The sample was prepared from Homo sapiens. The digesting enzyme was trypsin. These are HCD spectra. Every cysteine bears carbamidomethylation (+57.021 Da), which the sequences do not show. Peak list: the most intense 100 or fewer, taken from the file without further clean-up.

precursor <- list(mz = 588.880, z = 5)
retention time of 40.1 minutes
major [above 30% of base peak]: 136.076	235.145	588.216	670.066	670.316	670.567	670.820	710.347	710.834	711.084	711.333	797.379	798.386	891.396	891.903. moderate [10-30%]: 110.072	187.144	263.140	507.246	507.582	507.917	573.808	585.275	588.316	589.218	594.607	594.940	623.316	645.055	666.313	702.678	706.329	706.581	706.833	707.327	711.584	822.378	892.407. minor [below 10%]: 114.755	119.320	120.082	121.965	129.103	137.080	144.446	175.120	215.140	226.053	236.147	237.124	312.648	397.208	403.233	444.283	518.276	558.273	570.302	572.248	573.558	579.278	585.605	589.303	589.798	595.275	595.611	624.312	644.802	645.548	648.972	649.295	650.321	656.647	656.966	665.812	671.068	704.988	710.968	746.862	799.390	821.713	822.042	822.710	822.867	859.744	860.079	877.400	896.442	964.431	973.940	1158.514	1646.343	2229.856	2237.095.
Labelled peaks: [(136.076, "Y immonium"), (235.145, "a2"), (797.379, "y7"), (711.333, "b11^2"), (798.386, "y7+i"), (710.347, "y6"), (507.246, "y14^3"), (263.140, "b2"), (623.316, "y5"), (585.275, "prec-H2O^5"), (507.917, "y14^3+2i"), (507.582, "y14^3+i"), (110.072, "H immonium"), (896.442, "y8"), (175.120, "y1"), (799.390, "y7+2i"), (236.147, "a2+i"), (644.802, "b10-H2O^2"), (860.079, "y22^3+i"), (859.744, "y22^3"), (137.080, "Y immonium+i"), (403.233, "y3")]
Interpretation: VYTLN[Deamidated]EDRQWDDRGTGHVSSGYVER
Confidence in the match: low, 55%
Next best: VYTLNEDRQ[Deamidated]WDDRGTGHVSSGYVER, very low, 30%; VYTLNEDRQWDDRGTGHVSSGYVER with an M+1 precursor, very low, 5%
Precursor neutral mass: 2939.364 Da